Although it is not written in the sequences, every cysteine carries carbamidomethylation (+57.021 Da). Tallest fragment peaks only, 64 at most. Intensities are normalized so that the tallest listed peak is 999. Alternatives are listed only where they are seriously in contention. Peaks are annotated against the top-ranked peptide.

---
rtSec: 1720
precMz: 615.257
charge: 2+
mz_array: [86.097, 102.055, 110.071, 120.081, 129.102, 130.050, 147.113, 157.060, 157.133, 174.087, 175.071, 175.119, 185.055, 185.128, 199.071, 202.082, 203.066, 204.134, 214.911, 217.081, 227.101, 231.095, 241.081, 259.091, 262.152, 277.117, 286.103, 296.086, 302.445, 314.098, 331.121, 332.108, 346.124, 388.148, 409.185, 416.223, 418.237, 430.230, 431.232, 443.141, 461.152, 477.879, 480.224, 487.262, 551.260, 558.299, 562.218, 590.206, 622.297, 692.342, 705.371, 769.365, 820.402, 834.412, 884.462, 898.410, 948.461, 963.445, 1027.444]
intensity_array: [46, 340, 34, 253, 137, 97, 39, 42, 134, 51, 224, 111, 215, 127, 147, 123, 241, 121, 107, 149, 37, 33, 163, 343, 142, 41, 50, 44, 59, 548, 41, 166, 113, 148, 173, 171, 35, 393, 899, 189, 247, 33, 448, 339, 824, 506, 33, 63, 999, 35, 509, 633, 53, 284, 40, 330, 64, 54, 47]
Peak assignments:
- 175.119: y1 +R
- 262.152: y2 +S
- 409.185: y3 +M[+15.9949]
- 480.224: y4 +A
- 551.260: y5 +A
- 622.297: y6 +A
- 769.365: y7 +F
- 898.410: y8 +E
- 1027.444: y9 +E
- 203.066: b2 +N[+0.9840]S
- 332.108: b3 +E
- 461.152: b4 +E
- 416.223: y4-CH4SO
- 487.262: y5-CH4SO
- 558.299: y6-CH4SO
- 705.371: y7-CH4SO
- 834.412: y8-CH4SO
- 185.055: b2-H2O
- 314.098: b3-H2O
- 443.141: b4-H2O
- 590.206: b5-H2O
- 175.071: a2
- 199.071: int(SE-H2O)
- 217.081: int(SE)
- 231.095: int(EE-CO)
- 241.081: int(EE-H2O)
- 259.091: int(EE)
- 277.117: int(EF)
- 346.124: int(SEE)
- 102.055: imm. E
- 120.081: imm. F
Proposed sequence: N[+0.9840]SEEFAAAM[+15.9949]SR (near certain)
PTMs: deamidation on N1 and oxidation on M9
Elemental formula: C49H76N14O21S
Intensity explained: 74%
Taxon: Homo sapiens
Observed mass: 1228.499 Da
Residues whose order the peaks leave open: N1-S2

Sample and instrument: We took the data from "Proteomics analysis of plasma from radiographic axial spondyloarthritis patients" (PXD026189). The material is from Homo sapiens. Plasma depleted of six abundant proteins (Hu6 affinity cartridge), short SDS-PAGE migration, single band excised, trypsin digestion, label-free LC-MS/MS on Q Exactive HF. Sample conditions: material: depleted plasma; treatment: adalimumab; clinical group: axial spondyloarthritis, non-responder. Proteolytic enzyme: trypsin. The measurements were made on Q Exactive HF.